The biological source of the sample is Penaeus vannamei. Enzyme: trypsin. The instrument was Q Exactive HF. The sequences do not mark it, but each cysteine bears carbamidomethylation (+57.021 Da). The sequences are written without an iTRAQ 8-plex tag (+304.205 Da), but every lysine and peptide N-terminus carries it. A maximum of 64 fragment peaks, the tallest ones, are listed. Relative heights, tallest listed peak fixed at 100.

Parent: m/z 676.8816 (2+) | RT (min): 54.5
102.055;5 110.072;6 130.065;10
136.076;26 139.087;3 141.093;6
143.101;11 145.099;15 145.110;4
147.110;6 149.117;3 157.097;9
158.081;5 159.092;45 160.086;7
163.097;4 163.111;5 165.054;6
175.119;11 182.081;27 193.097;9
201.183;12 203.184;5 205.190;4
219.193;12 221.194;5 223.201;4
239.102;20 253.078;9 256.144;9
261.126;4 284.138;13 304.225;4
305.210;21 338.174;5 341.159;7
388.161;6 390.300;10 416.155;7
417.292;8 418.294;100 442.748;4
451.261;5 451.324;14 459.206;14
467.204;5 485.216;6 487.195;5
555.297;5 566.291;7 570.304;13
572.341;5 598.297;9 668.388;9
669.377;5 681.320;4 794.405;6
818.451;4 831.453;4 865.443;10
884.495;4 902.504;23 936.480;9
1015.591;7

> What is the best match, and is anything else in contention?
1) IPWGSGIVGY (98%)

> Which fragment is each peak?
  136.076 immonium Y
  157.097 internal-VG
  159.092 immonium W
  182.081 y1
  239.102 y2
  256.144 internal-PW-CO
  284.138 internal-PW
  338.174 y3
  341.159 internal-PWG
  388.161 internal-WGSG
  390.300 a1
  418.294 b1
  451.261 y4
  485.216 internal-PWGSG
  598.297 internal-PWGSGI
  884.495 b6-H2O
  902.504 b6
  1015.591 b7

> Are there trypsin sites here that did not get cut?
None were missed.

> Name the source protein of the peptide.
Phosphodiesterase (C7M84_011476, A0A3R7QKD8), residues 525 to 534.